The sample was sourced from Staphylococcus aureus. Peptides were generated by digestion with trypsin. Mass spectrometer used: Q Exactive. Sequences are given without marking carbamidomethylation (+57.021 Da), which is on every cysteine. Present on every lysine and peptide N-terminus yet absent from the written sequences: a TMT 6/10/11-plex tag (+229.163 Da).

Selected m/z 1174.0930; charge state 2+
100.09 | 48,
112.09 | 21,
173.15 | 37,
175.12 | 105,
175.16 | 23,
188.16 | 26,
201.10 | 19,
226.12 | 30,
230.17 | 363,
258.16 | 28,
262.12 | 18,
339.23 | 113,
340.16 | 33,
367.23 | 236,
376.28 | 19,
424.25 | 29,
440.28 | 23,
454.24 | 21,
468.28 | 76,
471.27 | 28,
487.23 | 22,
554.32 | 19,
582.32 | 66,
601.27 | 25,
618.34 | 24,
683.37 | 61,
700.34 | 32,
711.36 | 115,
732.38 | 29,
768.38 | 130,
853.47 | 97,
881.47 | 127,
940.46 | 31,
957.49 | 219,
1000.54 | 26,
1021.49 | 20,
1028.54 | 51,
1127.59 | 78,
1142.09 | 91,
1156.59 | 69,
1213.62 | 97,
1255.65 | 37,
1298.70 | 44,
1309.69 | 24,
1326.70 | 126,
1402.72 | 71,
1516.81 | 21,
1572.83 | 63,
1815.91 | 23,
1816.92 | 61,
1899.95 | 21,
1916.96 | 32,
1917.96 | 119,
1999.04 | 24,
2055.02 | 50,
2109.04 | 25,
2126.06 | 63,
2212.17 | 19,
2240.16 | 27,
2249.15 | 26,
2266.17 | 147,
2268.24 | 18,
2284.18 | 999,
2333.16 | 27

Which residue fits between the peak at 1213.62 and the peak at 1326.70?
Gap 113.08: leucine or isoleucine (L/I), residue mass 113.08.

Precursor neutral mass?
2346.171 Da [(m/z − 1.00728) × 2].

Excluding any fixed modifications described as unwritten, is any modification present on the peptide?
Yes - oxidation on M17.

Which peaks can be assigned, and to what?
230.17,cleaved tag
367.23,b1
957.49,y8-64
768.38,b5
881.47,b6
1326.70,b10
711.36,b4
339.23,a1
175.12,y1
853.47,a6
1213.62,b9
1142.09,parent-64^2+
1127.59,y10-64
468.28,b2
1402.72,y12-64
1156.59,b8
582.32,b3
1572.83,y14-64
683.37,a4
1028.54,b7
1298.70,a10
1255.65,y11-64
340.16,int. PQN
1916.96,y17-64
700.34,int. PQNFNV
940.46,y16^2+
732.38,y6-64
471.27,y4-64
258.16,y2-64
1000.54,a7
601.27,int. PQNFN
618.34,y5-64
440.28,a2
1815.91,y16-64
487.23,int. PQNF
112.09,imm(R-17)
1021.49,y8
554.32,a3

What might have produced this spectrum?
* HTNEGIFQGLPQNFNVM(+15.99)R [0.99]

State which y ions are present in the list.
y1, y8 and y16.

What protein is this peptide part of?
Aminodeoxychorismate/anthranilate synthase component II (D7S40_10340, A0A641A7B1), residues 110 to 127 (shared; other genes: 7).

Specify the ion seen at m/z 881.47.
The ion at m/z 881.47 is b6, corresponding to the first 6 residues (HTNEGI), charge 1+.